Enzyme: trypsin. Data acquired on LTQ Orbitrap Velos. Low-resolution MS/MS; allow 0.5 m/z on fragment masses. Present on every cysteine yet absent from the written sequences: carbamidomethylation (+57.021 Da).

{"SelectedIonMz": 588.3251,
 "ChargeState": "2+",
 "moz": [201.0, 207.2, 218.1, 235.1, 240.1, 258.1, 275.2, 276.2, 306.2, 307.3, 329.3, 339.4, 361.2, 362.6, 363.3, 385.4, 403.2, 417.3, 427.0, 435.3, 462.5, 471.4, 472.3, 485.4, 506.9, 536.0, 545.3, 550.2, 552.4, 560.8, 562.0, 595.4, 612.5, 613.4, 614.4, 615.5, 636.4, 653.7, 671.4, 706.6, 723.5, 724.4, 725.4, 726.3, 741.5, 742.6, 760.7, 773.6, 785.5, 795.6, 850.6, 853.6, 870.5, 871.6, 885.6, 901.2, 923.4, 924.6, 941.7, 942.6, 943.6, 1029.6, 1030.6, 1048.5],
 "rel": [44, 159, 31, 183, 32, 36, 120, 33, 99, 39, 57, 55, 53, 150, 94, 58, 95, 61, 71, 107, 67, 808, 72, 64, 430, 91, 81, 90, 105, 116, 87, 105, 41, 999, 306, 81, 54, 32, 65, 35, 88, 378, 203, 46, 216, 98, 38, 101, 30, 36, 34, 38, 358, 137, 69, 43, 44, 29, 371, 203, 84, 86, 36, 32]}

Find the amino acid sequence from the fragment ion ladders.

The precursor ion at m/z 588.3251 carries charge 2+, so its neutral mass is 1174.636 Da.

The y-ion series, read from the C-terminus, with a start of 19.018 (water plus a proton):
y2 218.1: +199.1 = a gap consistent with A + K/Q
y3 275.2: +57.1 = G
y4 403.2: +128.0 = K/Q
y6 613.4: +210.2 = a gap consistent with L/I + P
y7 741.5: +128.1 = K/Q
y8 870.5: +129.0 = E
y9 941.7: +71.2 = A
Remainder from the last y ion to MH+: 233.9 = a gap consistent with A + Y, or F + S, or H + P, or M(+15.99) + S

We read the b series from the N-terminus, starting from a proton (1.007):
b2 235.1: +234.1 = a gap consistent with A + Y, or F + S, or H + P, or M(+15.99) + S
b3 306.2: +71.1 = A
b4 435.3: +129.1 = E
b? 773.6: +338.3 = residues left unassigned
b? 1029.6: +256.0 = a mass that would fit K/Q + K/Q
Difference between MH+ less water and the last b ion: 128.0 = K/Q

From b 1029.6, y 218.1 and the neutral mass: 71.0 = A

The steps fix <gap 234.1>AE(K/Q)<gap 210.2>(K/Q)GA(K/Q), where a mass stands for residues that they leave open.

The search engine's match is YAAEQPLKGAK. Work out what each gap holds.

YA accounts for the 234.1 gap (calc. 234.100).
PL accounts for the 210.2 gap (calc. 210.137).
The peptide's calculated mass is 1174.635 Da.

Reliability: 99%
Annotated peaks: 218.1 = y2, 275.2 = y3, 403.2 = y4, 613.4 = y6, 741.5 = y7, 870.5 = y8, 941.7 = y9, 471.4 = y9 2+, 506.9 = y10 2+, 235.1 = b2, 306.2 = b3, 435.3 = b4, 773.6 = b7, 1029.6 = b10, 258.1 = y3-NH3, 385.4 = y4-H2O, 595.4 = y6-H2O, 723.5 = y7-H2O, 724.4 = y7-NH3, 853.6 = y8-NH3, 417.3 = b4-H2O, 545.3 = b5-H2O, 207.2 = a2, 614.4 = y6 isotope, 725.4 = y7-NH3 isotope, 742.6 = y7 isotope, 871.6 = y8 isotope, 942.6 = y9 isotope, 1030.6 = b10 isotope